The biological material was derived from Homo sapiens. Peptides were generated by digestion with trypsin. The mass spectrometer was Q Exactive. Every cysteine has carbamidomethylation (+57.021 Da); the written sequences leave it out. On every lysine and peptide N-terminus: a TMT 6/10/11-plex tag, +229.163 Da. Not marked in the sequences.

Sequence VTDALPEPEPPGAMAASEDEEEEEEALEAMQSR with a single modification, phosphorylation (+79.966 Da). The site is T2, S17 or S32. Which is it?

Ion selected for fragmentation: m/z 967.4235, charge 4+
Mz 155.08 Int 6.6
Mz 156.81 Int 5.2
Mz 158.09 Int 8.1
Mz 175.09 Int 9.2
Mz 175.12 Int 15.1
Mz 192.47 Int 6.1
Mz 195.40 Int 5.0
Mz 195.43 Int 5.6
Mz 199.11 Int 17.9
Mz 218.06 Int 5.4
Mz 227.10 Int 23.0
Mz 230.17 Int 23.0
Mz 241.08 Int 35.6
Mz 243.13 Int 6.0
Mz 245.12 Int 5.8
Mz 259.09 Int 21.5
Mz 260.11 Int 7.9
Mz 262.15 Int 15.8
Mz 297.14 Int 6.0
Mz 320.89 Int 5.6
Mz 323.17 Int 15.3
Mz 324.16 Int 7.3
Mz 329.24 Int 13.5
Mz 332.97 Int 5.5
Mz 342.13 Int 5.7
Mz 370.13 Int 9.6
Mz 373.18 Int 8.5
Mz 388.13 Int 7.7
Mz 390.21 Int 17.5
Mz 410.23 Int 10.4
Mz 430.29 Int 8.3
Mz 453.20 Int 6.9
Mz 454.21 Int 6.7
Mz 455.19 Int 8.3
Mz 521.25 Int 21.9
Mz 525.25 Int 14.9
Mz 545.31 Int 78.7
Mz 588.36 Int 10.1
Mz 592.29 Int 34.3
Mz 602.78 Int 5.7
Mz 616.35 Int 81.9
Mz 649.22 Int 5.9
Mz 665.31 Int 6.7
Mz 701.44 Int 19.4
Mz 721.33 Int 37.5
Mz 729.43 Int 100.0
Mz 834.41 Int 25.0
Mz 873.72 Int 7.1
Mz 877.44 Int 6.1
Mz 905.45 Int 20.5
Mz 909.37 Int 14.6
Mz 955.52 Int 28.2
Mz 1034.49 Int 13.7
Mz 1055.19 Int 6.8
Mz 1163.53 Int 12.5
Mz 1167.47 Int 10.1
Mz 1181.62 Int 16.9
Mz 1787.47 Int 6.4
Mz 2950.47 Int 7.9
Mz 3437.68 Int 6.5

The modification is assigned to S17: VTDALPEPEPPGAMAAS[+79.9663]EDEEEEEEALEAMQSR. Ion evidence (b3 at 545.31, b4 at 616.35 and b5 at 729.43) fits S17, not T2. S17, not S32, is consistent with y5 at 592.29, y6 at 721.33 and y7 at 834.41.

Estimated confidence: confident, 99%
Ions assigned: 175.12 is y1; 262.15 is y2; 390.21 is y3; 521.25 is y4; 592.29 is y5; 721.33 is y6; 834.41 is y7; 905.45 is y8; 1034.49 is y9; 1163.53 is y10; 329.24 is b1; 430.29 is b2; 545.31 is b3; 616.35 is b4; 729.43 is b5; 955.52 is b7; 1181.62 is b9; 158.09 is y1-NH3; 245.12 is y2-NH3; 373.18 is y3-NH3; 588.36 is a4; 701.44 is a5; 155.08 is int(PG); 199.11 is int(PE-CO); 227.10 is int(PE); 241.08 is int(EE-H2O); 243.13 is int(LE); 259.09 is int(EE); 260.11 is int(MQ); 323.17 is int(PPGA); 324.16 is int(PEP); 370.13 is int(EEE-H2O); 388.13 is int(EEE); 453.20 is int(PEPE); 454.21 is int(PPGAM); 525.25 is int(PPGAMA); 230.17 is intact tag